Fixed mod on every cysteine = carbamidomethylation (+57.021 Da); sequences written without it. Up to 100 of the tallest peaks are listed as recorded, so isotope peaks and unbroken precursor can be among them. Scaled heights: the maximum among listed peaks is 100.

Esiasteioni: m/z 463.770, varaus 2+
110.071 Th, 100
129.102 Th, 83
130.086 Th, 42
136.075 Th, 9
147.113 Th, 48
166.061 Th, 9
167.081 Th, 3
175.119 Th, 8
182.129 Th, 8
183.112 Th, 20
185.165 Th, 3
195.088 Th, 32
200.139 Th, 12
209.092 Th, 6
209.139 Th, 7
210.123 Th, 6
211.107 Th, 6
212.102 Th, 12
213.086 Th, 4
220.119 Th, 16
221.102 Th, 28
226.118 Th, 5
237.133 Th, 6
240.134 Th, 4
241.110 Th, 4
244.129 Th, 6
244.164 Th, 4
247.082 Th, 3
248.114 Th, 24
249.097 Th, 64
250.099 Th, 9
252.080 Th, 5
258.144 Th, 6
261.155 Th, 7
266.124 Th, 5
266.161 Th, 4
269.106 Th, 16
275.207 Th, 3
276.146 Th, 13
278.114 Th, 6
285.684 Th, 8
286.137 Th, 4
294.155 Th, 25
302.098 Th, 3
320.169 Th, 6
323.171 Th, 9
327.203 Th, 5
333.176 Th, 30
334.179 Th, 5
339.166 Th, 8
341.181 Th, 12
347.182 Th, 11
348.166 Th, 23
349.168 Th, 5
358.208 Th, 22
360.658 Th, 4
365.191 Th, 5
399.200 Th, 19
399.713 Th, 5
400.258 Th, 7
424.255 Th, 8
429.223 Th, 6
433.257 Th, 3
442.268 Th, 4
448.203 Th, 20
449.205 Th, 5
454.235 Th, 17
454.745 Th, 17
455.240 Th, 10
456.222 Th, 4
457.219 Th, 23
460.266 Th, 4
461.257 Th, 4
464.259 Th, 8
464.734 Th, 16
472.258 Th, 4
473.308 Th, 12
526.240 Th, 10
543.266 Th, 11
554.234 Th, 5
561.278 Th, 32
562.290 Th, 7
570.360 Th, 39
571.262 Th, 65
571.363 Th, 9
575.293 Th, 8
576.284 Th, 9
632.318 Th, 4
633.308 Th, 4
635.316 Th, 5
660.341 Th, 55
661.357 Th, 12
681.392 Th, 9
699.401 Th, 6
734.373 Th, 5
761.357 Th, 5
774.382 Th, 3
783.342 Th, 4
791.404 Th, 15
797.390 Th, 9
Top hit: QVEPPTKK
P(correct): 99%
PTMs: none; Calculated mass: 925.5233 Da; Matched intensity: 21%; Protein: Elongation factor 1-delta (Eef1d, P57776); Observed mass: 925.525 Da; Stretches of unproven order: Q1-V2, P5-T6
What each peak is: {"129.10": "y1-H2O", "130.09": "y1-NH3", "147.11": "y1", "200.14": "a2", "210.12": "b2-H2O", "211.11": "b2-NH3", "275.21": "y2", "285.68": "y5^2", "339.17": "b3-H2O", "473.31": "y4", "570.36": "y5", "571.36": "y5 iso1", "681.39": "y6-H2O", "699.40": "y6"}

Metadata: Sample species: Mus musculus. The digestion used trypsin. Peptides were fragmented with HCD and the spectra were recorded on Orbitrap Exploris 480.